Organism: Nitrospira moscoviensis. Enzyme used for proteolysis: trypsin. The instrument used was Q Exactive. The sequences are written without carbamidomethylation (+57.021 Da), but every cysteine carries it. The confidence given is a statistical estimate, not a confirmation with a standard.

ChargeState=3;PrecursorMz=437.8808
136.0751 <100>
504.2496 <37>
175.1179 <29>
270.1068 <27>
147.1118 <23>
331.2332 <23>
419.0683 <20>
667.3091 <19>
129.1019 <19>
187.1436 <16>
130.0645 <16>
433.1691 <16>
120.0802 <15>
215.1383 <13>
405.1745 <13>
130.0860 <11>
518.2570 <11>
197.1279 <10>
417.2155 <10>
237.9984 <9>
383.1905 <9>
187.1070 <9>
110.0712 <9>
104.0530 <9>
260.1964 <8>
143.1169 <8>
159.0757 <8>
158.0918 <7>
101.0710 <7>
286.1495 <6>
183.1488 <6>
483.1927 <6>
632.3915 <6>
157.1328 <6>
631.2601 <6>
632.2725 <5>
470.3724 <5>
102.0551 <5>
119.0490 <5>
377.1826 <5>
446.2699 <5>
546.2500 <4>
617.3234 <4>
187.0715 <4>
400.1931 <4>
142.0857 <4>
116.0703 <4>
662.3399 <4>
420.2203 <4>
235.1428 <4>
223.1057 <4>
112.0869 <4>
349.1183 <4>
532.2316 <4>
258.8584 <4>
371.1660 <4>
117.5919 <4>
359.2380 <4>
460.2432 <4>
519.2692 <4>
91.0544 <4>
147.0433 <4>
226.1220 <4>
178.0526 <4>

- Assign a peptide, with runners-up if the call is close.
  LPGDYVYSNQR
Confidence: 99%
Could also be: -

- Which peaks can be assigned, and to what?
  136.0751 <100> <imm Y>
504.2496 <37> <y4>
175.1179 <29> <y1>
270.1068 <27> <PGD internal>
147.1118 <23> <n/a>
331.2332 <23> <n/a>
419.0683 <20> <n/a>
667.3091 <19> <y5>
129.1019 <19> <n/a>
187.1436 <16> <n/a>
130.0645 <16> <n/a>
433.1691 <16> <PGDY internal>
120.0802 <15> <n/a>
215.1383 <13> <n/a>
405.1745 <13> <n/a>
130.0860 <11> <n/a>
518.2570 <11> <a5>
197.1279 <10> <n/a>
417.2155 <10> <y3>
237.9984 <9> <n/a>
383.1905 <9> <b4>
187.1070 <9> <n/a>
110.0712 <9> <n/a>
104.0530 <9> <n/a>
260.1964 <8> <n/a>
143.1169 <8> <n/a>
159.0757 <8> <n/a>
158.0918 <7> <y1-NH3>
101.0710 <7> <imm Q>
286.1495 <6> <y2-NH3>
183.1488 <6> <a2>
483.1927 <6> <n/a>
632.3915 <6> <n/a>
157.1328 <6> <n/a>
631.2601 <6> <n/a>
632.2725 <5> <n/a>
470.3724 <5> <n/a>
102.0551 <5> <n/a>
119.0490 <5> <n/a>
377.1826 <5> <n/a>
446.2699 <5> <n/a>
546.2500 <4> <b5>
617.3234 <4> <n/a>
187.0715 <4> <n/a>
400.1931 <4> <y3-NH3>
142.0857 <4> <n/a>
116.0703 <4> <n/a>
662.3399 <4> <n/a>
420.2203 <4> <n/a>
235.1428 <4> <n/a>
223.1057 <4> <n/a>
112.0869 <4> <imm R-NH3>
349.1183 <4> <n/a>
532.2316 <4> <n/a>
258.8584 <4> <n/a>
371.1660 <4> <n/a>
117.5919 <4> <n/a>
359.2380 <4> <n/a>
460.2432 <4> <n/a>
519.2692 <4> <n/a>
91.0544 <4> <n/a>
147.0433 <4> <n/a>
226.1220 <4> <n/a>
178.0526 <4> <n/a>

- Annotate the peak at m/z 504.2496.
  m/z 504.2496 is assigned as y4, that is, the last 4 residues (SNQR), charge 1+.

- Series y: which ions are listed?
  y1, y3, y4 and y5.

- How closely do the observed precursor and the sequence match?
  Since the calculated m/z is 437.8824, the error works out to -3.8 ppm.

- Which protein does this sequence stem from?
  Plastocyanin-like domain-containing protein (NITMOv2_3660, A0A0K2GHG0), residues 1555 to 1565.